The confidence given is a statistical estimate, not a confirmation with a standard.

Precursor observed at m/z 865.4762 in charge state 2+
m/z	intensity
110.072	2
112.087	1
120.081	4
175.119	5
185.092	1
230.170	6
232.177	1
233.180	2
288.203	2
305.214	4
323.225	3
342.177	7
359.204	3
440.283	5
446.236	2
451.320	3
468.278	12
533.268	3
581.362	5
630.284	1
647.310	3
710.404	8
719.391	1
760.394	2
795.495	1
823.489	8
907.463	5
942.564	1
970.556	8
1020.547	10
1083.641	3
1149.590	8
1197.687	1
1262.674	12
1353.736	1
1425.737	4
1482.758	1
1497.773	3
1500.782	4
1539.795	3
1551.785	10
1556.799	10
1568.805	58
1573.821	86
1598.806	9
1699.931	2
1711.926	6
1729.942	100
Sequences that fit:
- (+304.21)-YIELFLNSSPSR, 99%
Modifications: a TMTpro tag on the N-terminus
Chemical formula: C73[13C]7H125N17[15N]2O23
Calculated monoisotopic mass: 1728.9371 Da
Precursor error: +0.4 ppm
Intensity explained: 51%
Bond coverage: 10 of 11
Precursor neutral mass: 1728.938 Da
Order not fixed by the main ion series: P10-S11
Interpreted peaks:
ion	m/z
y1	175.119
y3	359.204
y4	446.236
y5	533.268
y6	647.310
y7	760.394
y8	907.463
y9	1020.547
y10	1149.590
y11	1262.674
b1	468.278
b2	581.362
b3	710.404
b4	823.489
b5	970.556
b6	1083.641
b7	1197.687
y3-NH3	342.177
y6-NH3	630.284
b9-H2O	1353.736
a1	440.283
a4	795.495
a5	942.564
p	1729.942
Imm-R-NH3	112.087
Imm-F	120.081
cleaved tag	305.214

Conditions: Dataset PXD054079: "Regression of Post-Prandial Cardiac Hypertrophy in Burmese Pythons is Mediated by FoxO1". Organism: Python bivittatus. Sample details: material: heart ventricle tissue; mixed: pooled feeding timepoints (TMT multiplex). Protease: trypsin. The instrument was Q Exactive HF-X. Charge deconvolution was applied to those fragments whose charge was readable.